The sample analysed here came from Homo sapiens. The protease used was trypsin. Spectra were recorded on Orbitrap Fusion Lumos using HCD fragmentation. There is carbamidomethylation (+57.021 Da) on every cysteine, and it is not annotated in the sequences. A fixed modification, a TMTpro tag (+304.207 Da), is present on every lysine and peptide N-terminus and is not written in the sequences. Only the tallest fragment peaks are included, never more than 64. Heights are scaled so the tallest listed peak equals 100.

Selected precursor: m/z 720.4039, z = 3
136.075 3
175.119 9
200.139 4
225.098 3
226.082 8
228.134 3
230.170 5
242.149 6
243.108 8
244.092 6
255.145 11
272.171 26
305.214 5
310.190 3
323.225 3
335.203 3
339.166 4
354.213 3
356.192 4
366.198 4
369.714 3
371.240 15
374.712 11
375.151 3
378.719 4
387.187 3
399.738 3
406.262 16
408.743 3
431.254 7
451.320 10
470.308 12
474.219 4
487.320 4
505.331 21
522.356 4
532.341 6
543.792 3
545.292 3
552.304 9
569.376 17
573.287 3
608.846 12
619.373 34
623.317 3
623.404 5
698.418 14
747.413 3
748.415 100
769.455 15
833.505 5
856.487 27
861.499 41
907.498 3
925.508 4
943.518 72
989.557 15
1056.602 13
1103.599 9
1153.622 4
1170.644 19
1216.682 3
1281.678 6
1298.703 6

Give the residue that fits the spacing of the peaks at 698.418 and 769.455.
Spacing 71.037 -> alanine (A), residue mass 71.037.

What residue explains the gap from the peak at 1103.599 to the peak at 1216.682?
Gap: 113.083 | Match: leucine or isoleucine (L/I) | Residue mass: 113.084

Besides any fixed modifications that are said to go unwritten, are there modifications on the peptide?
No.

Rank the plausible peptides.
TVNELQNLSSAEVVVPR (confident)

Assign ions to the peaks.
y1 (175.12) | internal NL-CO (200.14) | internal NE-H2O (226.08) | internal NL (228.13) | internal LQ (242.15) | internal QN (243.11) | internal NE (244.09) | y2-NH3 (255.15) | y2 (272.17) | cleaved tag (305.21) | y3-NH3 (354.21) | internal LQN (356.19) | y3 (371.24) | internal SSAE (375.15) | internal SAEV (387.19) | b1 (406.26) | y4 (470.31) | b2-H2O (487.32) | b2 (505.33) | y5 (569.38) | b3 (619.37) | y6 (698.42) | b4 (748.42) | y7 (769.46) | a5 (833.51) | y8 (856.49) | b5 (861.50) | y9-H2O (925.51) | y9 (943.52) | b6 (989.56) | y10 (1056.60) | b7 (1103.60) | y11-NH3 (1153.62) | y11 (1170.64) | b8 (1216.68) | y12-NH3 (1281.68) | y12 (1298.70)

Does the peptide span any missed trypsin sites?
None were missed.

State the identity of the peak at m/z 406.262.
The m/z 406.262 peak is b1, meaning the first residue (T), charge 1+.

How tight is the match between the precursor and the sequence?
From the calculated m/z, 720.4046, an error of -0.9 ppm follows.

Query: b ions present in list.
b1, b2, b3, b4, b5, b6, b7 and b8.